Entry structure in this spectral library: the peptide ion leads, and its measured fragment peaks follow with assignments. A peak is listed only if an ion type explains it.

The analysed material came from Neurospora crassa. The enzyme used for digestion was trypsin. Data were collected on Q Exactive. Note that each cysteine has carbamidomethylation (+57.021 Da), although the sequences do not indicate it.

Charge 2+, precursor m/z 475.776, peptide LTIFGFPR
(120.081,999) F immonium;(158.093,90) y1-NH3;(175.119,239) y1;(187.145,244) a2;(197.129,96) b2-H2O;
(215.140,127) b2;(233.165,116) internal IF-CO;(255.146,192) y2-NH3;(261.161,55) internal IF;(272.173,58) y2;
(310.213,47) b3-H2O;(623.332,387) y5;(736.414,217) y6;(837.470,68) y7
Probability correct: 0.99